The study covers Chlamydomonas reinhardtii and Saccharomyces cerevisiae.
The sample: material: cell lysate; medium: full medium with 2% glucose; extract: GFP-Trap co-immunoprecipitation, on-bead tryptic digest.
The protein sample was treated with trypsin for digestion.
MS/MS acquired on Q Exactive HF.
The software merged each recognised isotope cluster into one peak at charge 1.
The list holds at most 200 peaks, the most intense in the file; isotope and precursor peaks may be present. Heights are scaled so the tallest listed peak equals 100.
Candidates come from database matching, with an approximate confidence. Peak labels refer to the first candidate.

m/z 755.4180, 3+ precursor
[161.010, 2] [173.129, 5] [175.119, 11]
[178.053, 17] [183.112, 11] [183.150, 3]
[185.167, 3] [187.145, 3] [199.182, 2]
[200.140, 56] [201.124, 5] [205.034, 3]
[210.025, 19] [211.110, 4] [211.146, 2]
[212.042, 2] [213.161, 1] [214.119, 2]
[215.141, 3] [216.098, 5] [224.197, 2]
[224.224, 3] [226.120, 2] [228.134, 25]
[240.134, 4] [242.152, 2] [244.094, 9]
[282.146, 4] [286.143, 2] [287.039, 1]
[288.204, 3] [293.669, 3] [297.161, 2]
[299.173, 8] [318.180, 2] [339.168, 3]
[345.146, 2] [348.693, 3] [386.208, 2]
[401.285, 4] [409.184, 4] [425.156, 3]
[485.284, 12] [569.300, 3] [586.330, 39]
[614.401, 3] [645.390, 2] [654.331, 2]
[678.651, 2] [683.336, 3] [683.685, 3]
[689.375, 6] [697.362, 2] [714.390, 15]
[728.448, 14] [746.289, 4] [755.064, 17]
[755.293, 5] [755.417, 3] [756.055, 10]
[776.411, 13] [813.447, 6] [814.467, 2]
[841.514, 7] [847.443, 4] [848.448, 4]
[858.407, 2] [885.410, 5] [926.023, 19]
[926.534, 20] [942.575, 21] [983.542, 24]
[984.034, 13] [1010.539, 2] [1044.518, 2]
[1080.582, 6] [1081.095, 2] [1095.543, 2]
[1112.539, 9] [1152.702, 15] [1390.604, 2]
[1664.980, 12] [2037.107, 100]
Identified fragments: 2037.107 (y18), 200.140 (a2), 228.134 (b2), 983.542 (y17^2), 942.575 (y8), 926.023 (y16^2), 1152.702 (y10), 728.448 (y6), 1664.980 (y14), 175.119 (y1), 244.094 (int(NE)), 1112.539 (b10), 299.173 (b3), 841.514 (y7), 216.098 (int(NE-CO)), 401.285 (y3), 211.110 (b2-NH3), 282.146 (b3-NH3), 215.141 (int(IT)), 185.167 (int(VL-CO)), 755.417 (p^3), 614.401 (y5), 288.204 (y2), 187.145 (int(IT-CO)), 183.150 (int(PI-CO)), 1010.539 (y18-NH3^2), 211.146 (int(PI)), 214.119 (int(NV)), 213.161 (int(VL))
Plausible peptides:
#1 NLADGEIRNEPITINNVLLR [99%]
Elemental formula: C97H166N30O32; Calculated monoisotopic mass: 2263.2284 Da; Matched intensity: 54%; Backbone bonds with an ion: 12 of 19; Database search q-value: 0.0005; Protein match: Phospholipid-transporting ATPase DNF1 (DNF1, P32660); Location: 489-508; Organism: Saccharomyces cerevisiae; Measured neutral mass: 2263.232 Da